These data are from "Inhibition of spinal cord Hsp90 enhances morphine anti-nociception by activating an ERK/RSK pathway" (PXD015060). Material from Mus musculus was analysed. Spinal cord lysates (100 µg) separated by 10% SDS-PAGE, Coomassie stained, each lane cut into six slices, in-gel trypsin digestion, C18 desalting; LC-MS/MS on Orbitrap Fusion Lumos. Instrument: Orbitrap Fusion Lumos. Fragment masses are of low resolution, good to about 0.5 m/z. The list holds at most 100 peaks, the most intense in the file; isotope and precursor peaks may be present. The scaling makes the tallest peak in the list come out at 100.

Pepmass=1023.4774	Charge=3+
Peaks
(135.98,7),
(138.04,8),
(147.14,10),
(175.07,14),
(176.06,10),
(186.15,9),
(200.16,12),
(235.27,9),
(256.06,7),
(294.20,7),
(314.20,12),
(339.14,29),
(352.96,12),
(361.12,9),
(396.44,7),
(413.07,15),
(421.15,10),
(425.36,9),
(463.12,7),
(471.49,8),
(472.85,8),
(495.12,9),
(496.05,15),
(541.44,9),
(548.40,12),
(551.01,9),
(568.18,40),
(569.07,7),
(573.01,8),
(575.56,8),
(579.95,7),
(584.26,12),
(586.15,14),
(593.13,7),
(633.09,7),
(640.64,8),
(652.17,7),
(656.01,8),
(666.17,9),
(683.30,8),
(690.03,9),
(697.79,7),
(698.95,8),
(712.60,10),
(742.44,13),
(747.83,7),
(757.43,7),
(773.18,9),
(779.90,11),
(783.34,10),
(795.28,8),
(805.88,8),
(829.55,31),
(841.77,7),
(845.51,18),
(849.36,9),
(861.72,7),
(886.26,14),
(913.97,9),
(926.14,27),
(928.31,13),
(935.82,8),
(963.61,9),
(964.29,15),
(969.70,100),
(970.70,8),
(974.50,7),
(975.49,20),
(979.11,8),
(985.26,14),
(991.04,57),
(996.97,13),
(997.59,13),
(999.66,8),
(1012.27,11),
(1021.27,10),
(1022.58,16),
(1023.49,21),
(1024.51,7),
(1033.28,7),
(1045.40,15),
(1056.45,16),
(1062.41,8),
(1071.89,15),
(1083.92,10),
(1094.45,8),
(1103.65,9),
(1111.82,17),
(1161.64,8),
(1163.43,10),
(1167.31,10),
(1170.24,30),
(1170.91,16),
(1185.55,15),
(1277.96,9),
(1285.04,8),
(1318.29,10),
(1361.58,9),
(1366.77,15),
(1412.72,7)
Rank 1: RVT[+79.9663]NDARENEM[+15.9949]DENLEQVSGIIGNLR
Match probability: 99%
Mods: phosphorylation on T3 and oxidation on M11
Elemental formula: C120H203N40O50PS
Calculated mass: 3067.4030 Da
Precursor error: +2.4 ppm
Matched intensity: 23%
Protein: Synaptosomal-associated protein 25 (Snap25, P60879)
Protein positions: 136-161
Protein's organism: Mus musculus
Measured neutral mass: 3067.410 Da
Order not shown by the fragments: R1-V2, T3-N4, A6-N14, Q17-V18, G20-L25
Peak assignments: 175.07 y1, 742.44 y7, 829.55 y8, 1056.45 y10, 1185.55 y11, 256.06 b2, 551.01 b4, 666.17 b5, 886.26 b14++, 339.14 b3-H3PO4, 568.18 b5-H3PO4, 584.26 b10-H3PO4++, 779.90 b13-H3PO4++, 1285.04 b23-H3PO4++, 991.04 parent-H3PO4+++, 569.07 b5-H3PO4 isotope